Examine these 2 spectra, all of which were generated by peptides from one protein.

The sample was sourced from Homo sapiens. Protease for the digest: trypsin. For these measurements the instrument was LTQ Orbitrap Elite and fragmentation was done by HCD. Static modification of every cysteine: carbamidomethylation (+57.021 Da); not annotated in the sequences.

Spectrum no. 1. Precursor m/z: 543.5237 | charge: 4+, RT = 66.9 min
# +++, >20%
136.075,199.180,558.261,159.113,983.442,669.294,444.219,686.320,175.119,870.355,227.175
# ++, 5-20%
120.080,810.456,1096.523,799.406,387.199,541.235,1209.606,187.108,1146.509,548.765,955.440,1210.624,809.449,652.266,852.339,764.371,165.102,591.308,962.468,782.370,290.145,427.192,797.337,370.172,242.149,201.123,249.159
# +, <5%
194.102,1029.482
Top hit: LISVDTEHSNIYLQNGPDR
P(correct): 0.99
Identified fragments: 136.075: immonium Y, 199.180: a2, 558.261: y5, 159.113: int SV-28, 669.294: y6-17, 444.219: y4, 686.320: y6, 175.119: y1, 227.175: b2, 1096.523: b10, 799.406: y7, 387.199: y3, 541.235: y5-17, 1209.606: b11, 187.108: int SV, 548.765: b10^2+, 962.468: y8, 782.370: y7-17, 290.145: y2, 427.192: y4-17, 370.172: y3-17, 242.149: int LQ, 201.123: int IS, 194.102: y3^2+

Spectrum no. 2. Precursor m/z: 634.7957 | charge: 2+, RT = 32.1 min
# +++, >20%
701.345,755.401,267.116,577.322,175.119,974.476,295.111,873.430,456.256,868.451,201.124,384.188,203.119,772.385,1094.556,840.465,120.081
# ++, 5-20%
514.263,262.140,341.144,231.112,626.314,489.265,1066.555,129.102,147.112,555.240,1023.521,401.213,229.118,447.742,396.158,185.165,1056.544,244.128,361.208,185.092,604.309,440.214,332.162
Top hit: M(ox)FTTAPDQVDK
P(correct): 0.99
Identified fragments: 701.345: y6, 267.116: a2, 974.476: y9, 295.111: b2, 873.430: y8, 772.385: y7, 120.081: immonium F, 262.140: y2, 341.144: int PDQ, 231.112: b2-64, 489.265: y4, 129.102: y1-18, 147.112: y1, 555.240: int PDQVD, 396.158: b3, 244.128: y2-18, 361.208: y3, 440.214: int PDQV, 332.162: b3-64

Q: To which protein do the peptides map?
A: Ceruloplasmin (CP, P00450).

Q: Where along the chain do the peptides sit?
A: LISVDTEHSNIYLQNGPDR (44-62), MFTTAPDQVDK (599-609).

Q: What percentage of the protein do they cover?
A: That is 30 of 1065 residues, so 3%.